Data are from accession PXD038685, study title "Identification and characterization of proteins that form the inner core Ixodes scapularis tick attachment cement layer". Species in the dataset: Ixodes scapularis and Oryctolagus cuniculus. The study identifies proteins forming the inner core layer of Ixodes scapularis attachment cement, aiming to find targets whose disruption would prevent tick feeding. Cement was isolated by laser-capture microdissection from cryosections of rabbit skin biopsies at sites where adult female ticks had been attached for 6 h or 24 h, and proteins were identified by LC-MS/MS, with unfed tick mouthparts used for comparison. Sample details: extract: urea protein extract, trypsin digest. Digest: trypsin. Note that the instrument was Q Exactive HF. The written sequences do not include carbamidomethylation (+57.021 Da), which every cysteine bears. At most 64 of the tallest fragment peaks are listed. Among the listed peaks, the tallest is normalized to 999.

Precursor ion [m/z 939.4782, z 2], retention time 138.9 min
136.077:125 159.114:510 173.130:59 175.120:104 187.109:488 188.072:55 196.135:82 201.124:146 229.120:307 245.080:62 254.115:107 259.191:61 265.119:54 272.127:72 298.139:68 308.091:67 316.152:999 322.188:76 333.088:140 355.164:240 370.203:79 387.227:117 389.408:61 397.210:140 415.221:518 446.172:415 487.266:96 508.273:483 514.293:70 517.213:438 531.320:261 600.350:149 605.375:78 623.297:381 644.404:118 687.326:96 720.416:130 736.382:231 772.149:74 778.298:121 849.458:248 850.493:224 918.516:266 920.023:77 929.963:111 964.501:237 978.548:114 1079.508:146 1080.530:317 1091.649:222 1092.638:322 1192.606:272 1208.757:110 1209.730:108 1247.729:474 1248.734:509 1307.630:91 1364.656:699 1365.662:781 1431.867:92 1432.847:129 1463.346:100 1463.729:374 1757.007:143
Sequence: SVEVVGDIDDLLDWFR (prob. 0.99)
Mods: none
Elemental formula: C85H128N20O28
Theoretical neutral mass: 1876.9207 Da
Precursor mass error: +11.3 ppm
Bonds covered: 13 of 15
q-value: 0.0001
Peak labels: 175.120 is y1 +R | 322.188 is y2 +F | 508.273 is y3 +W | 623.297 is y4 +D | 736.382 is y5 +L | 849.458 is y6 +L | 964.501 is y7 +D | 1192.606 is y9 +ID | 1307.630 is y10 +D | 1364.656 is y11 +G | 1463.729 is y12 +V | 187.109 is b2 +SV | 316.152 is b3 +E | 415.221 is b4 +V | 514.293 is b5 +V | 298.139 is b3-H2O | 397.210 is b4-H2O | 159.114 is a2 | 387.227 is a4 | 201.124 is VE-CO internal | 229.120 is VE internal | 272.127 is VGD internal | 1365.662 is y11 13C